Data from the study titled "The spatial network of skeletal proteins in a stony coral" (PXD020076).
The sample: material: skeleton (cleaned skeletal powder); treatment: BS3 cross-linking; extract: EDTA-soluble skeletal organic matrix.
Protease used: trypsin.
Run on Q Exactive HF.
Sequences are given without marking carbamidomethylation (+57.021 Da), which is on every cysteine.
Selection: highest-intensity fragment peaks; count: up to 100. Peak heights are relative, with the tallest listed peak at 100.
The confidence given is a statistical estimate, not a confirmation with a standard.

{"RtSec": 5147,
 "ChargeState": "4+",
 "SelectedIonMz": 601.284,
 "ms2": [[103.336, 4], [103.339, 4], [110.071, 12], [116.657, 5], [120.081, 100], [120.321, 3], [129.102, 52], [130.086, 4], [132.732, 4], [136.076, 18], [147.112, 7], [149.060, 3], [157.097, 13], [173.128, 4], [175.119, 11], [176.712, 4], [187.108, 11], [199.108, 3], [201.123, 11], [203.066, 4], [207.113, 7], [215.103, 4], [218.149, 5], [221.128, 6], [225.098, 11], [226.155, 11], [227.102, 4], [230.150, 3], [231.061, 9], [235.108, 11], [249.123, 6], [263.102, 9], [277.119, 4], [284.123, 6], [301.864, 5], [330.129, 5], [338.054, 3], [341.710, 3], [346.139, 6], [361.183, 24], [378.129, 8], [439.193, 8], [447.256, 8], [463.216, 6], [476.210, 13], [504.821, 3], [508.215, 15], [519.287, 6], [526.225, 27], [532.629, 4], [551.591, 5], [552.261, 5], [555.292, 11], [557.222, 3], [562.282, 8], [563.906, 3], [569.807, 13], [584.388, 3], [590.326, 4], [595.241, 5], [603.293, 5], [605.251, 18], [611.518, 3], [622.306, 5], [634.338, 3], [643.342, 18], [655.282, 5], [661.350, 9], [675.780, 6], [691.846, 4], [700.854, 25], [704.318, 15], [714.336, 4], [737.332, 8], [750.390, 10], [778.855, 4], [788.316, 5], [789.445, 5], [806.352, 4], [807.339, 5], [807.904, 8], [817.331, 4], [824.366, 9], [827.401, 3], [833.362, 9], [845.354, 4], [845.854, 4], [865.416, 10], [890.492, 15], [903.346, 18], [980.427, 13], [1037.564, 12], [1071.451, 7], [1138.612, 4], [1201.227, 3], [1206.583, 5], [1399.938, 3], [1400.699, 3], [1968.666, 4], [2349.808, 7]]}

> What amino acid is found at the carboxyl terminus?
That is lysine (K).

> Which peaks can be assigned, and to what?
y1 147.112 | y2 218.149 | y4 447.256 | y5 562.282 | y6 661.350 | y7 789.445 | y8 890.492 | y9 1037.564 | y9 2+ 519.287 | y10 1138.612 | y10 2+ 569.807 | y11 2+ 643.342 | y12 1400.699 | y12 2+ 700.854 | y13 2+ 750.390 | y14 2+ 807.904 | y15 2+ 865.416 | b2 225.098 | b4 439.193 | b5 526.225 | b7 788.316 | b8 903.346 | b14 2+ 807.339 | y1-H2O 129.102 | y1-NH3 130.086 | y2-NH3 201.123 | y11-H2O 2+ 634.338 | y12-H2O 2+ 691.846 | b5-H2O 508.215 | b6-H2O 655.282 | SV internal 187.108 | DS internal 203.066 | SF-CO internal 207.113 | VD internal 215.103 | FT-CO internal 221.128 | TK internal 230.150 | DD internal 231.061 | SF internal 235.108 | FT internal 249.123 | FD internal 263.102 | DDV internal 330.129 | FDD internal 378.129 | VDFT internal 463.216 | immonium H 110.071 | immonium F 120.081

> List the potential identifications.
HSVDSFDDVDFTFTKVDTQAK
Assignment confidence: 99%
Also possible: none

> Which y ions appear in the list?
y1, y2, y4, y5, y6, y7, y8, y9, y10, y11, y12, y13, y14 and y15.

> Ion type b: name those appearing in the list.
b2, b4, b5, b7, b8 and b14.

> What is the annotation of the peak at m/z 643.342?
The signal at m/z 643.342 corresponds to y11 2+, namely the last 11 residues (FTFTKVDTQAK), charge 2+.

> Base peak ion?
The ion at m/z 120.081 is immonium F, corresponding to the immonium ion of phenylalanine.